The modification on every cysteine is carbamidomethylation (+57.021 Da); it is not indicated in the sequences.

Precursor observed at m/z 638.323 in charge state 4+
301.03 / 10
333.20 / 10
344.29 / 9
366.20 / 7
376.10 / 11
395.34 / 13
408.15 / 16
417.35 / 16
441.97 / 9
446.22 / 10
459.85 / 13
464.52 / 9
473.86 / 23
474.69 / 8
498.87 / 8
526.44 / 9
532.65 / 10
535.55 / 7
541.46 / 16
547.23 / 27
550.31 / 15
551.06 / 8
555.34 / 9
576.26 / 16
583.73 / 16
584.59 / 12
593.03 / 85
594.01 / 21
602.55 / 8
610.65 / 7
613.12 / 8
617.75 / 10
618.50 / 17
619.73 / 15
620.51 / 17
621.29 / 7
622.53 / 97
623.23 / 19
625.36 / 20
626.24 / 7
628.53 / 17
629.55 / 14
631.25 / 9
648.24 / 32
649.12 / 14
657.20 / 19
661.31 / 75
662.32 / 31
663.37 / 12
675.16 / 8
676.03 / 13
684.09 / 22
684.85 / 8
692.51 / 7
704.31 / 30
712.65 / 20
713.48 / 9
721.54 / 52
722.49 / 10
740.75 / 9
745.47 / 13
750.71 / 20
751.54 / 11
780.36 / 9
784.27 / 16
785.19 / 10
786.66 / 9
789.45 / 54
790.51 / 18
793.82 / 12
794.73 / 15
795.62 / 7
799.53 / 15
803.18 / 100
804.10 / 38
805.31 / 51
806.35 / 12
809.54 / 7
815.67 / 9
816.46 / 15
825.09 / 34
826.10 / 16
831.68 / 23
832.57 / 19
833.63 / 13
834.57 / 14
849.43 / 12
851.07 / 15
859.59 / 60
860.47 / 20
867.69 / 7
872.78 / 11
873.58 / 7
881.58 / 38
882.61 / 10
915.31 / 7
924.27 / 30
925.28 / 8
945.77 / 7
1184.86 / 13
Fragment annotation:
301.03 b2
333.20 y3
417.35 b6^2
446.22 y4
473.86 b7^2
547.23 y5
555.34 b8^2
576.26 b4
593.03 y11^2
661.31 y6
662.32 y6 iso1
684.09 b10^2
704.31 b5
721.54 y13^2
789.45 y7
790.51 y7 iso1
803.18 y14^2
805.31 y20^3
825.09 b13^2
859.59 y15^2
881.58 b14^2
924.27 y16^2
945.77 b15^2
ID: HYM(ox)QKEIYEQPNAIKNTLTGR
ID confidence: secure
Runners-up: none found
Monoisotopic mass: 2549.2697 Da
Share of listed intensity explained: 43%
Cleavages seen: 14 of 20
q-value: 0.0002
Observed mass: 2549.263 Da
Order not fixed by the main ion series: M3-Q4, E9-Q10, P11-A13, T19-R21

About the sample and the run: Protease for the digest: trypsin. Spectra were recorded on LTQ Orbitrap Elite using CID fragmentation. Fragment m/z values are accurate only to about 0.5.